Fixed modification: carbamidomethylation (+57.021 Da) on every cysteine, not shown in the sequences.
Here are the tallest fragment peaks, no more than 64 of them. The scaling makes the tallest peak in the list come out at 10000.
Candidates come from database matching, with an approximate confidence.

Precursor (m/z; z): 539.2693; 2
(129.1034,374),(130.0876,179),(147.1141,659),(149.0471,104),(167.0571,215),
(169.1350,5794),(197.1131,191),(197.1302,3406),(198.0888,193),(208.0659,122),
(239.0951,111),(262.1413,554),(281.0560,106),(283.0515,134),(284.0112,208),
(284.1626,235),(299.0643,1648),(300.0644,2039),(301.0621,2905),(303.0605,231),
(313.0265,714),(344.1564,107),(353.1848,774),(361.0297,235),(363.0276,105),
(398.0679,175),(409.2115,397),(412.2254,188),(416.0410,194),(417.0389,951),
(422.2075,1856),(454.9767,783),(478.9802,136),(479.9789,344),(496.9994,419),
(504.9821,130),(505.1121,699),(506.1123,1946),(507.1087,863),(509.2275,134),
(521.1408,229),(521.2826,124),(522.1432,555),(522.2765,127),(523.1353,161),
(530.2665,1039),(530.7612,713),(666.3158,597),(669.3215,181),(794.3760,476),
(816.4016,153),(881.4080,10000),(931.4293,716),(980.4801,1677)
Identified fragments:
| m/z | ion |
|---|---|
| 129.1034 | y1-H2O |
| 130.0876 | y1-NH3 |
| 147.1141 | y1 |
| 169.1350 | a2 |
| 197.1302 | b2 |
| 262.1413 | y2 |
| 284.1626 | b3 |
| 409.2115 | y3 |
| 412.2254 | b4 |
| 522.2765 | b5-H2O |
| 530.2665 | p-H2O^2 |
| 530.7612 | p-NH3^2 |
| 666.3158 | y5 |
| 669.3215 | b6 |
| 794.3760 | y6 |
| 816.4016 | b7 |
| 881.4080 | y7 |
| 931.4293 | b8 |
| 980.4801 | y8 |
First choice: PVSQQEFDK
Est. probability: 0.99
PTMs: none | Formula: C47H72N12O17 | Calculated mass: 1076.5138 Da | Cleavages seen: 7 of 8 | Source protein: G-patch domain and KOW motifs-containing protein (GPKOW, Q92917) | Location: 291-299 | Order not shown by the fragments: Q5-E6

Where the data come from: Biological source: Homo sapiens. Proteins were digested with trypsin. These are HCD spectra.